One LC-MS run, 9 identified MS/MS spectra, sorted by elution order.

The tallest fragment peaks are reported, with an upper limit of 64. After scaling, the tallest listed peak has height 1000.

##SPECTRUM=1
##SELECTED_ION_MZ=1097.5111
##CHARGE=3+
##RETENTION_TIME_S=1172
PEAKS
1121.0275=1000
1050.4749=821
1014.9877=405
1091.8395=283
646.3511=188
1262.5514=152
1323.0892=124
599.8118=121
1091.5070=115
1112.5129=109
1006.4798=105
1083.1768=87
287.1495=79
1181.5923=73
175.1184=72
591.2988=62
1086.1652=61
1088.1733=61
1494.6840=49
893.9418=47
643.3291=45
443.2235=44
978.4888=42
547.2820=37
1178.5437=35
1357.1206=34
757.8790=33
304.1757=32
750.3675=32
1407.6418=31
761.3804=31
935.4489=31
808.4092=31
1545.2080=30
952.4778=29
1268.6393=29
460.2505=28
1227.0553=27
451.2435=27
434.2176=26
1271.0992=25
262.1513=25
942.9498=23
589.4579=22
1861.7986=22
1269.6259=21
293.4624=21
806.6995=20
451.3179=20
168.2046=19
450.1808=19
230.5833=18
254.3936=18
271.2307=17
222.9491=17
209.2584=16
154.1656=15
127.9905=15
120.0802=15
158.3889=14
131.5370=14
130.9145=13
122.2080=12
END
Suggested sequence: FRFQGNANDPDQNGNTTQSPPSRDVSPTSR
Conf.: very strong, 99%
Elemental formula: C135H208N46O51
Monoisotopic mass: 3289.5097 Da
Intensity explained: 84%
Source protein: Cortactin-binding protein 2 (CTTNBP2, Q8WZ74)
Precursor neutral mass: 3289.511 Da
Peak annotations: imm. F = 120.08 | y_1 = 175.12 | y_2 = 262.15 | b_2-17 = 287.15 | b_2 = 304.18 | b_3-17 = 434.22 | y_4-17 = 443.22 | b_3 = 451.24 | y_4 = 460.25 | y_5 = 547.28 | y_11-17^2 = 591.30 | y_11^2 = 599.81 | y_12^2 = 643.33 | y_6 = 646.35 | b_6 = 750.37 | y_14^2 = 757.88 | y_7 = 761.38 | y_15^2 = 808.41 | y_17^2 = 893.94 | b_8 = 935.45 | y_19-17^2 = 1006.48 | y_19^2 = 1014.99 | b_9 = 1050.47 | precursor-18^3 = 1091.51 | precursor-17^3 = 1091.84 | y_21-17^2 = 1112.51 | y_21^2 = 1121.03 | y_22^2 = 1178.54 | y_11-17 = 1181.59 | y_23-17^2 = 1227.06 | b_11 = 1262.55 | b_24^2 = 1323.09 | b_26-17^2 = 1407.64

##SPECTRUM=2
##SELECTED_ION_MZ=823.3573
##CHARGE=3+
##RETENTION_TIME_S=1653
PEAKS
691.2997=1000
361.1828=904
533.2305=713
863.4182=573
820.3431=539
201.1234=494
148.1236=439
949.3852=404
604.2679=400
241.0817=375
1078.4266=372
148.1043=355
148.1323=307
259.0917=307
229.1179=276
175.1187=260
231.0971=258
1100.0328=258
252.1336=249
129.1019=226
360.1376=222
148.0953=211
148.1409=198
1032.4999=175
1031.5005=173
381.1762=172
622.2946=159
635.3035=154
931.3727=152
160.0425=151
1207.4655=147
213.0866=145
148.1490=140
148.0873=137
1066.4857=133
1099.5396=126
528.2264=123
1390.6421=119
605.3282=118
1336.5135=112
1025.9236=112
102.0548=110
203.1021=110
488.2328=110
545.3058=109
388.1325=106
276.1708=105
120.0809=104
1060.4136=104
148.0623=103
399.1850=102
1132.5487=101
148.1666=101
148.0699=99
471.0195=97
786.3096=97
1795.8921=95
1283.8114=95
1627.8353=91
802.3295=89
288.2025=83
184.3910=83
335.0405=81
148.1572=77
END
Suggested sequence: DLFKTEEPATEEEEESAGDGER
Conf.: very strong, 99%
Elemental formula: C101H154N26O46
Monoisotopic mass: 2467.0511 Da
Intensity explained: 68%
Source protein: Striatin-interacting protein 2 (STRIP2, Q9ULQ0)
Precursor neutral mass: 2467.050 Da
Peak annotations: imm. E = 102.05 | imm. F = 120.08 | y_1 = 175.12 | a_2 = 201.12 | internal-TE-28 = 203.10 | internal-TE-18 = 213.09 | b_2 = 229.12 | internal-TE = 231.10 | internal-EE-18 = 241.08 | internal-EE = 259.09 | internal-FK = 276.17 | internal-TEE = 360.14 | y_3 = 361.18 | internal-EEE = 388.13 | internal-EPAT = 399.19 | internal-KTEE = 488.23 | internal-PATEE = 528.23 | y_5 = 533.23 | y_6 = 604.27 | b_5 = 605.33 | b_11-18^2 = 622.29 | y_7 = 691.30 | y_8-18 = 802.33 | y_8 = 820.34 | b_7 = 863.42 | y_9-18 = 931.37 | y_9 = 949.39 | b_9 = 1031.50 | b_9 iso1 = 1032.50 | y_10-18 = 1060.41 | y_10 = 1078.43 | b_10 = 1132.55 | y_11 = 1207.47 | y_12 = 1336.51 | b_12 = 1390.64

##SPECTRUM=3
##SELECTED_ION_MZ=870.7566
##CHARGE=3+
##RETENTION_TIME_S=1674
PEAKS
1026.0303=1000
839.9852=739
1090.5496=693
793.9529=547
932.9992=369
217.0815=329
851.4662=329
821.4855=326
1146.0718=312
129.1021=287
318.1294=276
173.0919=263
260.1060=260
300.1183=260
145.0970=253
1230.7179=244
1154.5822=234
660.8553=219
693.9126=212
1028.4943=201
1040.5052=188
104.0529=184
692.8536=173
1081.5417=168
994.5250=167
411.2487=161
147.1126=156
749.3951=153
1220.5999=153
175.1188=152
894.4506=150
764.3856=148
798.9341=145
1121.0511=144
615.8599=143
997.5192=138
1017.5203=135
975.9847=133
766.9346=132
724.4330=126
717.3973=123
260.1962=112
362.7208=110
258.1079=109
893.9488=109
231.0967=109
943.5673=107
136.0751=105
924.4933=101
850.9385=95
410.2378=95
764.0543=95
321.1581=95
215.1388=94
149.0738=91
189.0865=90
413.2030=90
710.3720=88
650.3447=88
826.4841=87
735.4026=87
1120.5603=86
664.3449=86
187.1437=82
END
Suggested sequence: TDTLTEYSSKDDFIAGRPTTTYK
Conf.: strong, 90%
Elemental formula: C114H176N28O42
Monoisotopic mass: 2609.2497 Da
Intensity explained: 17%
Source protein: Adhesion G protein-coupled receptor L3 (ADGRL3, Q9HAR2)
Precursor neutral mass: 2609.248 Da
Peak annotations: y_1-18 = 129.10 | imm. Y = 136.08 | y_1 = 147.11 | a_2 = 189.09 | b_2 = 217.08 | b_3-18 = 300.12 | b_3 = 318.13 | b_4-18 = 413.20 | y_6 = 710.37 | y_16^2 = 893.95 | y_16^2 iso1 = 894.45 | y_9 = 994.53

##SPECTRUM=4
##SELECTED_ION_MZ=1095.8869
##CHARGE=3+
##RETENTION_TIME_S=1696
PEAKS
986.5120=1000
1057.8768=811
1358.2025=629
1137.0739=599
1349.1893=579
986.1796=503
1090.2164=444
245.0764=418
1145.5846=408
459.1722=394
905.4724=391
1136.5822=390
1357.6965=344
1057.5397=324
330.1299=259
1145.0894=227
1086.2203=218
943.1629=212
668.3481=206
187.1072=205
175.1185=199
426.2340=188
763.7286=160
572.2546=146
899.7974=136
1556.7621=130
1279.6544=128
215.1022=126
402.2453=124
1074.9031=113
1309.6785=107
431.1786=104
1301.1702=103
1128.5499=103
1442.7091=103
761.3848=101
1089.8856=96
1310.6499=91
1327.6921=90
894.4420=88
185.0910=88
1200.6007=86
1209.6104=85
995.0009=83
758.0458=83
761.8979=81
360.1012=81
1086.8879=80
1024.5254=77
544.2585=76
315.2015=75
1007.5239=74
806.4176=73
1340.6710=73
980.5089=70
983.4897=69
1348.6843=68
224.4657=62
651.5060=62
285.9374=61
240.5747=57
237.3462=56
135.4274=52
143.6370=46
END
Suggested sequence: DVDELPSLQPSVGSPSRPSSSRLPEHEINR
Conf.: strong, 90%
Elemental formula: C138H225N43O50
Monoisotopic mass: 3284.6385 Da
Intensity explained: 71%
Source protein: Striatin (STRN, O43815)
Precursor neutral mass: 3284.639 Da
Peak annotations: y_1 = 175.12 | a_2 = 187.11 | b_2 = 215.10 | b_3 = 330.13 | y_3 = 402.25 | internal-PSLQ = 426.23 | a_4 = 431.18 | b_4 = 459.17 | a_5 = 544.26 | b_5 = 572.25 | y_5 = 668.35 | y_13^2 = 761.38 | y_7 = 894.44 | y_27^3 = 986.18 | y_27^3 iso1 = 986.51 | y_18-17^2 = 995.00 | y_8 = 1007.52 | y_28^3 = 1024.53 | y_29^3 = 1057.54 | y_29^3 iso1 = 1057.88 | precursor-18^3 = 1089.89 | precursor-17^3 = 1090.22 | y_21-17^2 = 1136.58 | y_21-17^2 iso1 = 1137.07 | y_21^2 = 1145.09 | y_21^2 iso1 = 1145.58 | y_22-17^2 = 1200.60 | y_25-18^2 = 1348.68 | y_25-17^2 = 1349.19 | y_25^2 = 1357.70 | y_25^2 iso1 = 1358.20 | b_27^2 = 1442.71

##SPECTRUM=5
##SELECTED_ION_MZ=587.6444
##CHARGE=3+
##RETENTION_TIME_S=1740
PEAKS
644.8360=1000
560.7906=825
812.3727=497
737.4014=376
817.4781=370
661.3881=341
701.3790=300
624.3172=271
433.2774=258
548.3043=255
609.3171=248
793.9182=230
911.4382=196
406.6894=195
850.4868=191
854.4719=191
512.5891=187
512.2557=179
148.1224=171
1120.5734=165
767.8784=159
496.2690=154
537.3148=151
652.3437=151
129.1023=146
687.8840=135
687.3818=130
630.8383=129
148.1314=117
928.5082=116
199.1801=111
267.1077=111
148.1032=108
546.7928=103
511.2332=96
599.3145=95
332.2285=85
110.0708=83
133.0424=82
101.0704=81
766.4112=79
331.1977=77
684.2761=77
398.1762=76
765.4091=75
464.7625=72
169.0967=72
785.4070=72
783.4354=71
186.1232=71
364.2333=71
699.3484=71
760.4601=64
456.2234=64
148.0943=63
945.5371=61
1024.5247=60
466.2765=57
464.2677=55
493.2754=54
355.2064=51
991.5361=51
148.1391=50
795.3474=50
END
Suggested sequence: LLHEMILVC(cam)DAYRK
Conf.: very strong, 99%
Elemental formula: C78H129N21O21S2
Monoisotopic mass: 1759.9113 Da
Intensity explained: 44%
Source protein: Coatomer subunit beta (COPB1, P53618)
Precursor neutral mass: 1759.911 Da
Peak annotations: imm. H = 110.07 | y_1-18 = 129.10 | imm. C(cam) = 133.04 | a_2 = 199.18 | b_3 = 364.23 | y_6-17^2 = 398.18 | y_6^2 = 406.69 | y_7^2 = 456.22 | y_3 = 466.28 | b_4 = 493.28 | internal-LHEM = 511.23 | y_12^3 = 512.26 | y_12^3 iso1 = 512.59 | y_4 = 537.31 | y_9-17^2 = 560.79 | b_5 = 624.32 | y_5 = 652.34 | y_11^2 = 699.35 | b_6 = 737.40 | y_12^2 = 767.88 | y_6-17 = 795.35 | y_6 = 812.37 | b_7 = 850.49 | y_7 = 911.44 | y_8 = 1024.52 | y_9-17 = 1120.57

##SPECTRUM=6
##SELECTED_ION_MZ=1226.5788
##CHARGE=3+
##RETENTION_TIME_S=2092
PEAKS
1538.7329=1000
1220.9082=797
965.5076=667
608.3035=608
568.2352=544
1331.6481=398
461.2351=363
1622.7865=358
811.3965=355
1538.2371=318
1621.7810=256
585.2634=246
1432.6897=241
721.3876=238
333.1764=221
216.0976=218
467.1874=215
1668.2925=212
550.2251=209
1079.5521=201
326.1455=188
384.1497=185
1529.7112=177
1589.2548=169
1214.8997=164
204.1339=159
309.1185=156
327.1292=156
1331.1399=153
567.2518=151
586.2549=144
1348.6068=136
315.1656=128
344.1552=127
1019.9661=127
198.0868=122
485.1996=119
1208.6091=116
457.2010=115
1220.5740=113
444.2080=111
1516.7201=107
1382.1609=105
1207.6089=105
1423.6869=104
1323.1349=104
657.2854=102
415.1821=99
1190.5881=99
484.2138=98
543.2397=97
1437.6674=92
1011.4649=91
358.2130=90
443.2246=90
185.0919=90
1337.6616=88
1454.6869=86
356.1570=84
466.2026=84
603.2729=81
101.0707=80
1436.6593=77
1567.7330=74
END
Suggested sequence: QSQGTTPDTTPARTPTEEGTPTSEQNPFLFQEGK
Conf.: strong, 90%
Elemental formula: C156H241N43O60
Monoisotopic mass: 3676.7129 Da
Intensity explained: 73%
Source protein: Ankyrin-2 (ANK2, Q01484)
Precursor neutral mass: 3676.715 Da
Peak annotations: a_1 = 101.07 | b_2-18 = 198.09 | y_2 = 204.13 | b_2 = 216.10 | y_3-18 = 315.17 | b_3-18 = 326.15 | b_3-17 = 327.13 | y_3 = 333.18 | b_3 = 344.16 | internal-PFL = 358.21 | b_4-17 = 384.15 | internal-TTPD = 415.18 | y_4-18 = 443.22 | y_4-17 = 444.21 | y_4 = 461.24 | b_5-18 = 484.21 | b_5-17 = 485.20 | internal-PTSEQ = 543.24 | b_6-18 = 585.26 | b_6 = 603.27 | y_5 = 608.30 | internal-PTSEQN = 657.29 | y_6 = 721.39 | y_14^2 = 811.40 | y_8 = 965.51 | b_20-18^2 = 1019.97 | y_9 = 1079.55 | y_10-17 = 1190.59 | y_10 = 1207.61 | y_10 iso1 = 1208.61 | precursor-18^3 = 1220.57 | precursor-17^3 = 1220.91 | y_24^2 = 1331.14 | y_24^2 iso1 = 1331.65 | b_26-17^2 = 1348.61 | y_12 = 1423.69 | y_28-17^2 = 1529.71 | y_28^2 = 1538.24 | y_28^2 iso1 = 1538.73 | y_14 = 1621.78 | b_16-18 = 1622.79

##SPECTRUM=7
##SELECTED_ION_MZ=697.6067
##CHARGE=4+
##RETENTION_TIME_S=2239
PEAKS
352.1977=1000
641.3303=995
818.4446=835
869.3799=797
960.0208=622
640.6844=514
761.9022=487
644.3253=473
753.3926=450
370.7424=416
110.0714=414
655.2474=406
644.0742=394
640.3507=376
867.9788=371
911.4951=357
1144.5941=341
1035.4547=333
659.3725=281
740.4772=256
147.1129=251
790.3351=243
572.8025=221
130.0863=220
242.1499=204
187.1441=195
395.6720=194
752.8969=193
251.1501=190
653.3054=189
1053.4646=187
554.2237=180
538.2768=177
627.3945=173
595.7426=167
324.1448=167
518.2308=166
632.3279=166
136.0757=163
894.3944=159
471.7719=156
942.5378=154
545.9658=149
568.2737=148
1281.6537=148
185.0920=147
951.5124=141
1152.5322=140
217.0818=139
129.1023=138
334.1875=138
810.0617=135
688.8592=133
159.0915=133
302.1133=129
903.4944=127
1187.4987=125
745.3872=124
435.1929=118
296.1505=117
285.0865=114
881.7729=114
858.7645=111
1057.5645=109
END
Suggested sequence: TLHWDTDPSVLQLHSDSDLGRGPIK
Conf.: very strong, 99%
Elemental formula: C122H191N35O40
Monoisotopic mass: 2786.3988 Da
Intensity explained: 83%
Source protein: Cytoplasmic dynein 1 intermediate chain 2 (DYNC1I2, Q13409)
Precursor neutral mass: 2786.398 Da
Peak annotations: imm. H = 110.07 | y_1-18 = 129.10 | y_1-17 = 130.09 | y_1 = 147.11 | imm. W = 159.09 | internal-PS = 185.09 | a_2 = 187.14 | internal-DT = 217.08 | internal-LQ = 242.15 | internal-LH = 251.15 | internal-HW-28 = 296.15 | internal-WD = 302.11 | internal-HW = 324.14 | b_3-18 = 334.19 | b_3 = 352.20 | y_7^2 = 370.74 | b_7^2 = 435.19 | y_9^2 = 471.77 | b_9-18^2 = 518.23 | b_4 = 538.28 | y_15^3 = 545.97 | y_11^2 = 572.80 | y_6 = 627.39 | y_12-18^2 = 632.33 | y_18^3 = 640.35 | y_18^3 iso1 = 640.68 | y_12^2 = 641.33 | y_23^4 = 644.07 | y_23^4 iso1 = 644.33 | b_5 = 653.31 | y_7 = 740.48 | y_14-18^2 = 752.90 | y_14-17^2 = 753.39 | y_14^2 = 761.90 | y_15^2 = 818.44 | y_16^2 = 867.98 | b_7 = 869.38 | y_17^2 = 911.50 | y_9 = 942.54 | y_18-17^2 = 951.51 | y_18^2 = 960.02 | b_9-18 = 1035.45 | b_9 = 1053.46 | y_10 = 1057.56 | y_11 = 1144.59 | b_10 = 1152.53 | y_12 = 1281.65

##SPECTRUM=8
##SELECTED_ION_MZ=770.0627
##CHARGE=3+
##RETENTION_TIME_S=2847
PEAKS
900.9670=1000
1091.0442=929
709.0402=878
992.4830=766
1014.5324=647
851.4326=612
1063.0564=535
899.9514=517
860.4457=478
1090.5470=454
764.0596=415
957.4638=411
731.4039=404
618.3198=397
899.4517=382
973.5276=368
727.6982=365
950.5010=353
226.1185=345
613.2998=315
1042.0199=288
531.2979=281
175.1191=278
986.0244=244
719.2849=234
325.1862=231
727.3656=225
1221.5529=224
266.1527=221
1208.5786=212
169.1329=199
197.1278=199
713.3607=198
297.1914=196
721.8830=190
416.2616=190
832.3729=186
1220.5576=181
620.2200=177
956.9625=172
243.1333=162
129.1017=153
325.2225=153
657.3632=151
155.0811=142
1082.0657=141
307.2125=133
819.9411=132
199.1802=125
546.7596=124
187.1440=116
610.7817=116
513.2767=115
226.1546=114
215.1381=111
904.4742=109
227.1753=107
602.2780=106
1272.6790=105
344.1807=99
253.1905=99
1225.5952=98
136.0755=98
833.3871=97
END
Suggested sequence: KPVADC(cam)VISIPSFFTDAERR
Conf.: strong, 90%
Elemental formula: C102H162N28O31S
Monoisotopic mass: 2307.1682 Da
Intensity explained: 37%
Source protein: Heat shock 70 kDa protein 4L (HSPA4L, O95757)
Precursor neutral mass: 2307.166 Da
Peak annotations: y_1 = 175.12 | b_2 = 226.15 | y_4^2 = 266.15 | b_3-18 = 307.21 | b_3 = 325.22 | y_4 = 531.30 | y_10^2 = 613.30 | y_12^2 = 713.36 | y_19^3 = 727.37 | y_19^3 iso1 = 727.70 | precursor-18^3 = 764.06 | y_15^2 = 899.45 | y_15^2 iso1 = 899.95 | y_16^2 = 956.96 | y_17^2 = 992.48 | y_18^2 = 1042.02 | y_19^2 = 1090.55 | y_19^2 iso1 = 1091.04 | y_10-17 = 1208.58 | y_10 = 1225.60

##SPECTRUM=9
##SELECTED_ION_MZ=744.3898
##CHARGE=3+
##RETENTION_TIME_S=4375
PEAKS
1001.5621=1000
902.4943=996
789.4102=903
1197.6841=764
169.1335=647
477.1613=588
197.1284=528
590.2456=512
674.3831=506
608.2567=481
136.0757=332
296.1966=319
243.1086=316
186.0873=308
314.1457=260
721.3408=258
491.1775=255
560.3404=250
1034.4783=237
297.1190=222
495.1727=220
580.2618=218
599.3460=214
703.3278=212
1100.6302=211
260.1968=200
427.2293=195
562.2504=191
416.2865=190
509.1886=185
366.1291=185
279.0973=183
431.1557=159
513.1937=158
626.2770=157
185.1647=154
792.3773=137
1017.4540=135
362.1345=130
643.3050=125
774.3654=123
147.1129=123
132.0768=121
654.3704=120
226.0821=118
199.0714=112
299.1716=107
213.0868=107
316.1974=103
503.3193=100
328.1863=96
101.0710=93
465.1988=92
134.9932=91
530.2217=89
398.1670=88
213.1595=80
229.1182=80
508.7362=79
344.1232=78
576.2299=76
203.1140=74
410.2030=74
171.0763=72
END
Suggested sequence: ESYDIIANQPVVIDNGSGVIK
Conf.: very strong, 99%
Elemental formula: C98H159N25O34
Monoisotopic mass: 2230.1481 Da
Intensity explained: 83%
Source protein: Beta-centractin (ACTR1B, P42025)
Precursor neutral mass: 2230.148 Da
Peak annotations: imm. Q = 101.07 | imm. Y = 136.08 | y_1 = 147.11 | internal-PV-28 = 169.13 | internal-VI-28 = 185.16 | internal-AN = 186.09 | internal-PV = 197.13 | b_2-18 = 199.07 | internal-VI = 213.16 | internal-DI = 229.12 | internal-NQ = 243.11 | y_2 = 260.20 | internal-YD = 279.10 | internal-PVV = 296.20 | internal-IAN = 299.17 | internal-ANQ = 314.15 | internal-VID = 328.19 | b_3-18 = 362.13 | internal-SYD = 366.13 | y_4 = 416.29 | internal-IANQ = 427.23 | b_4-18 = 477.16 | b_4 = 495.17 | y_5 = 503.32 | y_6 = 560.34 | a_5 = 580.26 | b_5-18 = 590.25 | y_12^2 = 599.35 | b_5 = 608.26 | y_13-18^2 = 654.37 | y_7 = 674.38 | b_6-18 = 703.33 | b_6 = 721.34 | b_7-18 = 774.37 | y_8 = 789.41 | b_7 = 792.38 | y_9 = 902.49 | y_10 = 1001.56 | b_9-17 = 1017.45 | b_9 = 1034.48 | y_11 = 1100.63 | y_12 = 1197.68

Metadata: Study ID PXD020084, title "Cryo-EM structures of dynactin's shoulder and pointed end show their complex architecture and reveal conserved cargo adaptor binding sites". Organism of origin: Homo sapiens. Experimental condition: run type: fraction series; material: purified dynactin complex from brain; treatment: BS3 crosslinking; dose: 1.5 mM BS3; time: 2 hours crosslinking at 4 °C; extract: peptide size exclusion crosslink enrichment; fraction: SEC fraction 10. Protease for the digest: trypsin. Mass spectrometer: Orbitrap Fusion Lumos.